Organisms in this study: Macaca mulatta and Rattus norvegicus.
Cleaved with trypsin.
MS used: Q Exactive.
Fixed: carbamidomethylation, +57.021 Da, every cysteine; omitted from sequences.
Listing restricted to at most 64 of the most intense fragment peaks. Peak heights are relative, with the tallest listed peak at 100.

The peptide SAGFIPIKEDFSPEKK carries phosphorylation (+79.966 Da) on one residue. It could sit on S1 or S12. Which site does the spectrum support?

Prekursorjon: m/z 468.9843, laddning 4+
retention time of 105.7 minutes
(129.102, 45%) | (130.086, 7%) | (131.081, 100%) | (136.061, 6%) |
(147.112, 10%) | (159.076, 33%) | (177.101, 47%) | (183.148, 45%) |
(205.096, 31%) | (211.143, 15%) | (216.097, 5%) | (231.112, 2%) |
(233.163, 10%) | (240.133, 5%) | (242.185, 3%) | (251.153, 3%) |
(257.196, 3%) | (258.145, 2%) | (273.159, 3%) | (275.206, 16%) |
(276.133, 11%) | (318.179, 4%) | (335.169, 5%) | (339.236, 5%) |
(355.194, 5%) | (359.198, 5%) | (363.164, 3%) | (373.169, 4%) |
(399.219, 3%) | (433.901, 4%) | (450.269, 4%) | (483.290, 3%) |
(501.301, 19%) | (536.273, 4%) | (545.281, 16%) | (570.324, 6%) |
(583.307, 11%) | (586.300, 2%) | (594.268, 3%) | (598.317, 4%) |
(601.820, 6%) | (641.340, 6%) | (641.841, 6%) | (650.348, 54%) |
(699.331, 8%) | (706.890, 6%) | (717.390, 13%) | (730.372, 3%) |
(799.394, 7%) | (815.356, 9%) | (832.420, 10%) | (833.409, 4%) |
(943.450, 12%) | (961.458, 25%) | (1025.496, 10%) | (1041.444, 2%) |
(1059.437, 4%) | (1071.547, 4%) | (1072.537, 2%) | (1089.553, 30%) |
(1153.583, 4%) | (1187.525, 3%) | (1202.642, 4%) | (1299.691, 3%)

The residue carrying it is S12: SAGFIPIKEDFS[Phospho]PEKK. S12 fits b2 at 159.076, b3 at 216.097 and y11++ at 699.331; the alternative, S1, fails to.

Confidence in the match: high
Matched peaks: a2 (131.08), y11-H3PO4++ (650.35), int(GF-CO) (177.10), int(IP-CO) (183.15), y1-H2O (129.10), b2 (159.08), int(GF) (205.10), y9-H3PO4 (1089.55), y8-H3PO4 (961.46), y4 (501.30), y2 (275.21), y9-H3PO4++ (545.28), int(IP) (211.14), y6-H3PO4 (717.39), int(PIKED) (583.31), int(AGF) (276.13), y1 (147.11), y7-H3PO4 (832.42), y11++ (699.33), y1-NH3 (130.09), y5-H3PO4 (570.32), y10-H3PO4++ (601.82), y12-H3PO4++ (706.89), a4 (335.17), y6-H3PO4++ (359.20), b3 (216.10), int(PEK) (355.19), int(KE-H2O) (240.13), int(PIK) (339.24), int(KED) (373.17), y10-H3PO4 (1202.64), y8 (1059.44), int(GFI) (318.18), y9++ (594.27), y9 (1187.53), y4++ (251.15), int(PIKEDF) (730.37), y2-H2O (257.20), y4-H2O (483.29), int(IK) (242.19), y11-H3PO4 (1299.69), b4 (363.16), int(KE) (258.15)